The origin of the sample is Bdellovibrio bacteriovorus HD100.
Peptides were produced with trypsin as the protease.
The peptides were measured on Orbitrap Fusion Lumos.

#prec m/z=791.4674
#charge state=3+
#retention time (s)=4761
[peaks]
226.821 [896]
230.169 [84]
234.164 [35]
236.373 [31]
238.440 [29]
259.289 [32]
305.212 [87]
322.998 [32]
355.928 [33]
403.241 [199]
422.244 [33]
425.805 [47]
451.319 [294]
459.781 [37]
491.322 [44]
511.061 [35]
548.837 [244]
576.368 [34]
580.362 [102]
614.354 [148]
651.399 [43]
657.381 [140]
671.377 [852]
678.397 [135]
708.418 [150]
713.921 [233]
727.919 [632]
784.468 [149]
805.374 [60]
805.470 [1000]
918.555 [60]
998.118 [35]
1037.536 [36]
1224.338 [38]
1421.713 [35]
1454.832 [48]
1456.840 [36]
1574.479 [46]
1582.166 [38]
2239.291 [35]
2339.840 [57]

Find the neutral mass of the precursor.
Result 2371.380 Da; calc: (m/z − 1.00728) × 3.

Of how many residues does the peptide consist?
13 amino acid residues.

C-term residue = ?
Lysine [K].

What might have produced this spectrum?
(+304.21)-K(+304.21)IMDMNLLPGAEK(+304.21)
Probability: 99%

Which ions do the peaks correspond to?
{"305.21": "whole tag", "403.24": "y5^2", "425.81": "b2^2", "451.32": "y1", "459.78": "y6^2", "491.32": "b3^2", "548.84": "b4^2", "580.36": "y2", "614.35": "b5^2", "651.40": "y3", "671.38": "b6^2", "708.42": "y4", "727.92": "b7^2", "784.47": "b8^2", "805.47": "y5", "918.56": "y6", "1454.83": "b7"}

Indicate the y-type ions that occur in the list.
y1, y2, y3, y4, y5 and y6.

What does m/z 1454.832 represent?
m/z 1454.832 is due to b7, that is, the first 7 residues (KIMDMNL), charge 1+.